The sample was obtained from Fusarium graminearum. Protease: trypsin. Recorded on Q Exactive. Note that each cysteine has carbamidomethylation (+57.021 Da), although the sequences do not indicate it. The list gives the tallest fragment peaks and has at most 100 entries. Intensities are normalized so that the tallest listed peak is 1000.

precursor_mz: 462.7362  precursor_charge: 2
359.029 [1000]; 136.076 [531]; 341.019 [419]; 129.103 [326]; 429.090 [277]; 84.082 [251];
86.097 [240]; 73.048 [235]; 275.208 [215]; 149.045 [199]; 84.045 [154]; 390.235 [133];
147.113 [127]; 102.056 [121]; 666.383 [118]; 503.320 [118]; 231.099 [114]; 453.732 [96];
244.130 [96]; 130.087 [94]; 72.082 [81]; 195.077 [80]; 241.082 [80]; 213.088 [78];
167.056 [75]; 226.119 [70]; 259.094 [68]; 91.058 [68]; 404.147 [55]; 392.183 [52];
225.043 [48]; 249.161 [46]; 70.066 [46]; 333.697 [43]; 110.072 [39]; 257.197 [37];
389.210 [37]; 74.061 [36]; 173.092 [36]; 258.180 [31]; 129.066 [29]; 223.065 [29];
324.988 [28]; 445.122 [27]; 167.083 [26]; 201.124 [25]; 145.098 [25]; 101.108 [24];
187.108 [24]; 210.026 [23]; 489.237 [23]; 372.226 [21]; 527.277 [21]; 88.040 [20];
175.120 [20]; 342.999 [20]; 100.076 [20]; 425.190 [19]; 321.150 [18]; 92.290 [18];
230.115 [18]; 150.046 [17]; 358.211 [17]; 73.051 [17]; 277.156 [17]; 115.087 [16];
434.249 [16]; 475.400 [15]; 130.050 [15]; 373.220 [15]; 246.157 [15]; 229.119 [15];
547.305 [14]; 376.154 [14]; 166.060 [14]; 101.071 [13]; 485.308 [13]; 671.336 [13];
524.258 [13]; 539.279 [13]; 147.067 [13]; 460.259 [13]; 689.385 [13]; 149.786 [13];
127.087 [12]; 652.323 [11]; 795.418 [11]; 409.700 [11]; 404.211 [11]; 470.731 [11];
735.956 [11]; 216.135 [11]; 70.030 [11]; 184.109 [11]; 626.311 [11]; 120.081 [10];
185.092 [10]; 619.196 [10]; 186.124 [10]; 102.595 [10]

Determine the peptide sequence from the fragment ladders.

Precursor m/z = 462.7362, charge = 2+, neutral mass = 923.458 Da.

y ions: C-terminus first, starting mass water plus a proton (19.018):
y1 147.113: +128.095 = K
y2 275.208: +128.095 = K
y3 390.235: +115.027 = D
y4 503.320: +113.085 = L/I
y5 666.383: +163.063 = Y
Final y -> MH+: 258.08 = a mass that would fit E + E

These singly charged ions give only part of the sequence: [258.08 Da]YLDKK. I and L are not distinguished.

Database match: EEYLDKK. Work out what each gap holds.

The gap of 258.08 is EE, calculated 258.085.
Peptide mass: 923.460 Da (calculated).

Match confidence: 0.99
Labelled peaks:
147.113: y1
275.208: y2
390.235: y3
503.320: y4
666.383: y5
333.697: y5++
259.094: b2
129.103: y1-H2O
130.087: y1-NH3
257.197: y2-H2O
258.180: y2-NH3
372.226: y3-H2O
485.308: y4-H2O
389.210: y6-H2O++
241.082: b2-H2O
404.147: b3-H2O
102.056: a1
231.099: a2
453.732: precursor-H2O++
392.183: internal YLD
84.045: immonium E-H2O
84.082: immonium K-NH3
86.097: immonium L/I
88.040: immonium D
101.108: immonium K
136.076: immonium Y